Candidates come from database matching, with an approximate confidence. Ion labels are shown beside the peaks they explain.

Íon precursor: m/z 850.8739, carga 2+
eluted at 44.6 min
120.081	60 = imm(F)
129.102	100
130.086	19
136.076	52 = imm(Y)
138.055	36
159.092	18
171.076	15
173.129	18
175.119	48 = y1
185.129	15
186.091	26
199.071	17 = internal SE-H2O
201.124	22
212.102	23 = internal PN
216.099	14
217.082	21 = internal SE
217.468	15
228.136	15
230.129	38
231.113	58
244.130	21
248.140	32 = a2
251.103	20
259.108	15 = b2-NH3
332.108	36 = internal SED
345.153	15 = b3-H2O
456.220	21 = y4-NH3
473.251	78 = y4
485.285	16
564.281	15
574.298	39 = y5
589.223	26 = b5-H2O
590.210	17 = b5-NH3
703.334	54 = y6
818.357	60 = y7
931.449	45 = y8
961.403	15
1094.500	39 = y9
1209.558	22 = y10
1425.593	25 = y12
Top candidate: QFSEDYLDETPNSR
Posterior probability: 0.99
Other contenders: -
Elemental formula: C72H105N19O29 | Monoisotopic mass: 1699.7326 Da | Bond coverage: 9 of 13 | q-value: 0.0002

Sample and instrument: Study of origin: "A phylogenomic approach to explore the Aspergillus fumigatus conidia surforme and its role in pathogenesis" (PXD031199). The sample: material: conidial surface peptides (trypsin shaving); medium: potato dextrose agar. The peptides come from proteins digested with trypsin. The measurements were made on Q Exactive HF.